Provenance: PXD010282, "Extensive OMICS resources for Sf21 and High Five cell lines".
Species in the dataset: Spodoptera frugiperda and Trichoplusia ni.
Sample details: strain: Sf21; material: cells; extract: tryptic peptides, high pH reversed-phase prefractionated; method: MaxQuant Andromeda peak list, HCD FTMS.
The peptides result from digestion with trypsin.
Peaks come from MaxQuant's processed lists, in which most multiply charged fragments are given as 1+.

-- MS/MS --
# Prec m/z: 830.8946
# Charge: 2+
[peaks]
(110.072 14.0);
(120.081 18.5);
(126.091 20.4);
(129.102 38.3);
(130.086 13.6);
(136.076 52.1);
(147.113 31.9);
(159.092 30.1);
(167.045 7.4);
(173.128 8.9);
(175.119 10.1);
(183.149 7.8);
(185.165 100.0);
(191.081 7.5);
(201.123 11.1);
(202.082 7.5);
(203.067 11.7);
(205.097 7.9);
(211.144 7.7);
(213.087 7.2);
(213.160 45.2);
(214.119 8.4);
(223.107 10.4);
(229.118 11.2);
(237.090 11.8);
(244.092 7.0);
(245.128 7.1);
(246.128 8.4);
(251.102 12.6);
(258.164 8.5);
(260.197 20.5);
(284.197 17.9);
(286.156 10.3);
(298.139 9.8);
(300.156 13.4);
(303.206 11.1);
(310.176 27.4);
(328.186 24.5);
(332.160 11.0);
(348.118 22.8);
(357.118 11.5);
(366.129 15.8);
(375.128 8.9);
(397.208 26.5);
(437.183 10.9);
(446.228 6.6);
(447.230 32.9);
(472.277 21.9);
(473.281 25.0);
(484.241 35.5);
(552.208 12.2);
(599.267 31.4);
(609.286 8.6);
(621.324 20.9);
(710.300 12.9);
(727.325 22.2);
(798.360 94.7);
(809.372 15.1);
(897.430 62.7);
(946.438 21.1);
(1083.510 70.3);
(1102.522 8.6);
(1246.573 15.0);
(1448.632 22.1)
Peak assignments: 147.11 (y1 +K); 310.18 (y2 +Y); 397.21 (y3 +S); 484.24 (y4 +S); 599.27 (y5 +D); 727.33 (y6 +Q); 798.36 (y7 +A); 897.43 (y8 +V); 1083.51 (y9 +W); 1246.57 (y10 +Y); 1448.63 (y12 +N(deam)S); 213.16 (b2 +VL); 328.19 (b3 +N(deam)); 129.10 (y1-H2O); 130.09 (y1-NH3); 710.30 (y6-NH3); 185.17 (a2); 201.12 (int LN(deam)-CO); 203.07 (int N(deam)S); 223.11 (int SY-CO); 229.12 (int LN(deam)); 244.09 (int QD); 251.10 (int SY); 286.16 (int WV); 348.12 (int N(deam)SY-H2O); 366.13 (int N(deam)SY); 437.18 (int SYW); 552.21 (int N(deam)SYW); 136.08 (Imm-Y); 159.09 (Imm-W)
Best candidate: VLN(deam)SYWVAQDSSYK [secure]
PTMs: deamidation on N3; Molecular formula: C76H109N17O25; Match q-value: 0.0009; Neutral mass: 1659.775 Da